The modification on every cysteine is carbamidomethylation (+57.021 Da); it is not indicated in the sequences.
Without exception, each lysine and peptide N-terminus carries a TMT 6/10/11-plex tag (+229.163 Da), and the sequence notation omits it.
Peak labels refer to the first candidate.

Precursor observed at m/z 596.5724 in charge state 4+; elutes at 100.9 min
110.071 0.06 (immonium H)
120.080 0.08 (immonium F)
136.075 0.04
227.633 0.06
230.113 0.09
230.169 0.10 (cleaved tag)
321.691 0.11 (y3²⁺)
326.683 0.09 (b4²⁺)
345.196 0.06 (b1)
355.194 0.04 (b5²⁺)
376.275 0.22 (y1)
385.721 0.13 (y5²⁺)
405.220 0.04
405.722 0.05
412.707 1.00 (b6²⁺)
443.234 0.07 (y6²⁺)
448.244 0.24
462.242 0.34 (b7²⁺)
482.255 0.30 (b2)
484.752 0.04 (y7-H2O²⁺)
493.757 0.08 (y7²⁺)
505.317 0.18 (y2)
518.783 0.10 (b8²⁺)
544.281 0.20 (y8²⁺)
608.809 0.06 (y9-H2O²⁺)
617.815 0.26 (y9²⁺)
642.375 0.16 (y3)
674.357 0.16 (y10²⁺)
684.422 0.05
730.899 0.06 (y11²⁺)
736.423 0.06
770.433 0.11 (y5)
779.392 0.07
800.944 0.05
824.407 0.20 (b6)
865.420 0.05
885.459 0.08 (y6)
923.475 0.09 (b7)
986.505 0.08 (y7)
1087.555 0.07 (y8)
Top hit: DHLGGDVLLFTTDGAHEK (confidence 0.99)
Modified residues: only the fixed ones
Formula: C100[13C]8H169N25[15N]2O33
Calculated mass: 2382.2585 Da
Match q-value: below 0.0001

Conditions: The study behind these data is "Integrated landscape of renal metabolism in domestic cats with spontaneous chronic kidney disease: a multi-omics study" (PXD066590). Species sampled: Felis catus. The digestion used trypsin. Mass spectrometer: Orbitrap Fusion Lumos.